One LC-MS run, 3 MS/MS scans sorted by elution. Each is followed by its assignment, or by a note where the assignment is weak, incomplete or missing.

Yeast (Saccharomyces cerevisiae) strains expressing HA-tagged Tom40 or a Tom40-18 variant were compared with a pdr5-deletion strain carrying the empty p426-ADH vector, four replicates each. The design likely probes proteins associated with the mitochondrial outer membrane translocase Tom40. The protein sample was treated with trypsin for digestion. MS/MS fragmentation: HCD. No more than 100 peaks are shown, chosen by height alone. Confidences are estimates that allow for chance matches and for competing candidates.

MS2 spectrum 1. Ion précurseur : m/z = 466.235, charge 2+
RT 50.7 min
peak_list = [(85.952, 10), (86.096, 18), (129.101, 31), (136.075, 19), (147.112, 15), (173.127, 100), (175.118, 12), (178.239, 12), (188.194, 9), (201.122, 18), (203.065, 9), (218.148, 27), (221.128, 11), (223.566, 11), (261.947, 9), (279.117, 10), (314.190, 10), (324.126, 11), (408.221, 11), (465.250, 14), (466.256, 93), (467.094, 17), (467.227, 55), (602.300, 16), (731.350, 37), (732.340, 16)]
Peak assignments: y1 +K = 147.112 | y3 +FN = 408.221 | y5 +GH = 602.300 | y6 +E = 731.350 | b2 +SI = 201.122 | y1-H2O = 129.101 | a2 = 173.127 | int EGH = 324.126 | immonium L/I = 86.096
Candidates, best first:
- SIEGHFNK, fair
Precursor neutral mass: 930.455 Da

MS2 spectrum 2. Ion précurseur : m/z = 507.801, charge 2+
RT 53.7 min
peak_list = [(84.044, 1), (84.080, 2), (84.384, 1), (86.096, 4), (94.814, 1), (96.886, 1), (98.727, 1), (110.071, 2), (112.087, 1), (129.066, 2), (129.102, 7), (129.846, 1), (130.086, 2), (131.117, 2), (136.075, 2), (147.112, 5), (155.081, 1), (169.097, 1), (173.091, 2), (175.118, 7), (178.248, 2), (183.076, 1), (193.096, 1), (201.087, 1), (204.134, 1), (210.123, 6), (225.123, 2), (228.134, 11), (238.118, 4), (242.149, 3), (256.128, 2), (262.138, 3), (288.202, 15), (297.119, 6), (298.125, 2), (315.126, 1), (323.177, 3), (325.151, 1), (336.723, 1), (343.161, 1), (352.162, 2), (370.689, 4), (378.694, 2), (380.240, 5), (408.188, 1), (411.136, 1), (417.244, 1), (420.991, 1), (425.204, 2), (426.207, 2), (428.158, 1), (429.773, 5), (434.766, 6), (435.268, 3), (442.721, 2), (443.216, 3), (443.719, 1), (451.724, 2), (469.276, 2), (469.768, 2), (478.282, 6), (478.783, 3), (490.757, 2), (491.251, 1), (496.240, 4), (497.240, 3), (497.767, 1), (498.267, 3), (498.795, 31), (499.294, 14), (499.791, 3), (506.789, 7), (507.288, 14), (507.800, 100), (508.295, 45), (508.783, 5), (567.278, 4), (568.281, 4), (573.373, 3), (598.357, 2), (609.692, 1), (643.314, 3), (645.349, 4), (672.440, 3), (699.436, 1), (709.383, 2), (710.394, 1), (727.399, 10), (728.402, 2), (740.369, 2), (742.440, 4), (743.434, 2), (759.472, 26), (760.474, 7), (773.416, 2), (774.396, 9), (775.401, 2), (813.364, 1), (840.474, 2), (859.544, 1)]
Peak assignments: y1 +R = 175.118 | y2 +I = 288.202 | y3 +E = 417.244 | y6 +PKT = 743.434 | b2 +AT = 173.091 | b6 = 598.357 | b7 +E = 727.399 | b8 +I = 840.474 | b2-H2O = 155.081 | b7-H2O = 709.383 | parent-H2O++ = 498.795 | parent++ = 507.800 | immonium E-H2O = 84.044 | immonium K-NH3 = 84.080 | immonium L/I = 86.096 | immonium R-NH3 = 112.087 | parent-H2O++ isotope = 499.294 | b7 isotope = 728.402
Candidates, best first:
- ATVPKTEIR, speculative
Precursor neutral mass: 1013.587 Da
Looks chimeric with: EANMAAYDK/2 at m/z 506.72, with y1 = 147.112 | b2 = 201.087 | y2 = 262.138 | b3 = 315.126 | y3 = 425.204 | y4 = 496.240 | y5 = 567.278

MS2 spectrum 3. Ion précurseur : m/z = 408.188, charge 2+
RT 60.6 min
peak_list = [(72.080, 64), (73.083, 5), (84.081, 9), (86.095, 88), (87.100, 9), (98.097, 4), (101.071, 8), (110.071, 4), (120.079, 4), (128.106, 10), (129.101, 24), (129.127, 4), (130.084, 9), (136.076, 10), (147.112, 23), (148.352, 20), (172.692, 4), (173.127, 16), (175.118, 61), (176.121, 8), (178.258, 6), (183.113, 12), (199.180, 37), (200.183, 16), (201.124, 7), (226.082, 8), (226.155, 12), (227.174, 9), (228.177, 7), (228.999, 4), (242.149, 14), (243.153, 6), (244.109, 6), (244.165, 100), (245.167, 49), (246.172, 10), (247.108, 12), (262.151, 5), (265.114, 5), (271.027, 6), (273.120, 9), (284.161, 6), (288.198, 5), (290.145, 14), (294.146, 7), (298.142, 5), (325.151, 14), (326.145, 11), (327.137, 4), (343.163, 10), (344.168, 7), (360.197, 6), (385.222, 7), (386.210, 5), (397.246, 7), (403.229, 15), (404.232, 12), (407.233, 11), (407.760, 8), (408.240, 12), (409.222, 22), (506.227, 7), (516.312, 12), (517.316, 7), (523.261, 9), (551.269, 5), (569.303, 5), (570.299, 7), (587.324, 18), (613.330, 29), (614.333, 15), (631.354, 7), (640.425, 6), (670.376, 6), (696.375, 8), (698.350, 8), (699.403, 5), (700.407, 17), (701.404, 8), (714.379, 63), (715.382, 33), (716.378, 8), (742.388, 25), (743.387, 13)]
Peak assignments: none made
Candidates, best first: none found
Precursor neutral mass: 814.361 Da